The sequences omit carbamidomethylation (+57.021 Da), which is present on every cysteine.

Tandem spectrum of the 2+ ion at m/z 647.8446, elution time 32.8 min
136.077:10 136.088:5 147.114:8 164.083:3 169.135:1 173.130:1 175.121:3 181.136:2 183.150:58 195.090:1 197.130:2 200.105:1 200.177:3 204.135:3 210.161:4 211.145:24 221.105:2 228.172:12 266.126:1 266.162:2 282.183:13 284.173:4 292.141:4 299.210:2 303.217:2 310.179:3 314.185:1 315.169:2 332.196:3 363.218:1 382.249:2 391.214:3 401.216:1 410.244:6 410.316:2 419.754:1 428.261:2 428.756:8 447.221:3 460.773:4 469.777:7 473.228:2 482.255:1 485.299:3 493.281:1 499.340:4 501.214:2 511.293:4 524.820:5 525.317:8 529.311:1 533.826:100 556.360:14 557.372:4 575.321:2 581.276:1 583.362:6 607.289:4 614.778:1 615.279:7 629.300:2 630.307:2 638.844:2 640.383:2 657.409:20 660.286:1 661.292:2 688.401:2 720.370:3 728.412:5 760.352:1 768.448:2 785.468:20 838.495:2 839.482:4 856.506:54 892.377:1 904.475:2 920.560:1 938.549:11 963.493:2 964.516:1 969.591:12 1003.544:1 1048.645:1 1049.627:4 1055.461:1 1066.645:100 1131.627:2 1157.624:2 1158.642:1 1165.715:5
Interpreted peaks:
mz,ion
136.088,a1+
147.114,y1+
164.083,b1+
204.135,y2+
221.105,b2+
292.141,b3+
314.185,y3-H2O+
315.169,y3-NH3+
332.196,y3+
363.218,a4+
391.214,b4+
447.221,y4+
482.255,b9++
493.281,y9-H2O++
575.321,y5+
607.289,b6+
638.844,prec-H2O++
688.401,y6+
720.370,b7+
904.475,y8+
963.493,b9+
1003.544,y9+
Plausible peptides:
1. (+26)-HGAVTDIKDQGK (very weak, 30%)
Precursor neutral mass: 1293.675 Da

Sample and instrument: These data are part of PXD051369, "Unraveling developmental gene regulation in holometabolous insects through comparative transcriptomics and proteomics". The sample under study is from Bombyx mori. Recorded for this sample: material: whole animal; time: egg, freshly laid (white); stage: egg. The proteins underwent trypsin digestion. MS2 spectra: HCD, acquired on Orbitrap Exploris 480.